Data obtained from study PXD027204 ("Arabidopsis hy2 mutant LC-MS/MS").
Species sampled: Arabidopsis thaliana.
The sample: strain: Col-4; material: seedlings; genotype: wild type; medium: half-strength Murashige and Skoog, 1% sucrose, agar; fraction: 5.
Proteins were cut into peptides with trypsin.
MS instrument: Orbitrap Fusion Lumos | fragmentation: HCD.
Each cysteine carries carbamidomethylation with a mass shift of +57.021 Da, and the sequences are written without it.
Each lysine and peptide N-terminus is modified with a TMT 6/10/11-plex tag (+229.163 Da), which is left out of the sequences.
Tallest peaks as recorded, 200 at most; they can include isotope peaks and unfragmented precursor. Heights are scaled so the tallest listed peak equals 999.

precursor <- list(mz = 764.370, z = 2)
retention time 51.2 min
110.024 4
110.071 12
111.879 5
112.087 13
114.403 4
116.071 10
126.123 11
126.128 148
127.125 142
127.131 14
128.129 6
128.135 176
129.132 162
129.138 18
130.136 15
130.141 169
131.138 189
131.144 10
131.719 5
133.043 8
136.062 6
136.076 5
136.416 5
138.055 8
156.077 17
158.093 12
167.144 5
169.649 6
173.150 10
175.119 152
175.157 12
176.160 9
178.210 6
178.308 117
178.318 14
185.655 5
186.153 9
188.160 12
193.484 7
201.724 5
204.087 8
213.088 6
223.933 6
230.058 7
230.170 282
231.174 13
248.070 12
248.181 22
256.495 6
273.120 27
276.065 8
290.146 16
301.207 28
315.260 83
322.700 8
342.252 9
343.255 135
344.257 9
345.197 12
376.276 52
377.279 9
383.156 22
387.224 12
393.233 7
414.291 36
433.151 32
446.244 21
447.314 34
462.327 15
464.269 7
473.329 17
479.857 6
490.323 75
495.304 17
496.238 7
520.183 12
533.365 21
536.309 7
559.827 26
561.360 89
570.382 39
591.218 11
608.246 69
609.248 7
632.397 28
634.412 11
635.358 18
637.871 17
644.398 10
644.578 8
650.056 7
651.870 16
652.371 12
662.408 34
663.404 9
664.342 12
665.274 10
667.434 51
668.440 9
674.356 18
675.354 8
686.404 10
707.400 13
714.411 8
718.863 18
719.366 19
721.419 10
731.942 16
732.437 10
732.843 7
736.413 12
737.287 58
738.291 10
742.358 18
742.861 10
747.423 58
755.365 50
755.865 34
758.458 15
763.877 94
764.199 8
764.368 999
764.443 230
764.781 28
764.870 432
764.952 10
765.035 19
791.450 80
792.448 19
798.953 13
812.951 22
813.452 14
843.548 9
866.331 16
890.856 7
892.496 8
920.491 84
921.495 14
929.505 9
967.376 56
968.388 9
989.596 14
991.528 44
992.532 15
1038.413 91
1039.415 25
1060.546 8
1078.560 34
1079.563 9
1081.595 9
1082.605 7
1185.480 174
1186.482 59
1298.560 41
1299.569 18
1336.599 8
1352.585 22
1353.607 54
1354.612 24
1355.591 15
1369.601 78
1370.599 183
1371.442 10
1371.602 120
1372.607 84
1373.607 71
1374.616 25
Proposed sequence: LFATEEASCDR (almost certain)
Molecular formula: C61[13C]4H103N16[15N]O23S; Monoisotopic mass: 1526.7238 Da; Bond coverage: 10 of 10; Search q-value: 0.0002
What each peak is: [(764.368, "precursor²⁺"), (764.870, "precursor²⁺ iso1"), (230.170, "tag ion"), (131.138, "reporter"), (128.135, "reporter"), (1185.480, "y10"), (130.141, "reporter"), (129.132, "reporter"), (175.119, "y1"), (126.128, "reporter"), (127.125, "reporter"), (343.255, "b1"), (1038.413, "y9"), (561.360, "b3"), (920.491, "b6"), (315.260, "a1"), (791.450, "b5"), (490.323, "b2"), (608.246, "y5"), (1186.482, "y10 iso1"), (737.287, "y6"), (967.376, "y8"), (1353.607, "b10"), (755.365, "precursor-H2O²⁺"), (991.528, "b7"), (662.408, "b4"), (1078.560, "b8"), (755.865, "precursor-H2O²⁺ iso1"), (433.151, "y3-NH3"), (273.120, "y2-NH3"), (1039.415, "y9 iso1"), (1354.612, "b10 iso1"), (533.365, "a3"), (792.448, "b5 iso1"), (129.138, "reporter"), (866.331, "y7"), (290.146, "y2"), (462.327, "a2"), (992.532, "b7 iso1"), (130.136, "reporter"), (921.495, "b6 iso1"), (127.131, "reporter"), (112.087, "Imm-R-NH3"), (231.174, "tag ion iso1"), (248.070, "SC internal"), (158.093, "y1-NH3"), (520.183, "y4-NH3"), (126.123, "reporter"), (634.412, "a4"), (591.218, "y5-NH3"), (644.398, "b4-H2O"), (131.144, "reporter"), (738.291, "y6 iso1"), (1079.563, "b8 iso1"), (344.257, "b1 iso1"), (1060.546, "b8-H2O"), (276.065, "CD internal"), (892.496, "a6"), (133.043, "Imm-C(cam)"), (609.248, "y5 iso1"), (230.058, "SC-H2O internal"), (128.129, "reporter")]
Another precursor seems to contribute: DLTDSKPSPPQPPPK (3+, m/z 764.45): y1 376.276, y2 473.329, y3 570.382, y4 667.434, b4 674.356, y7 989.596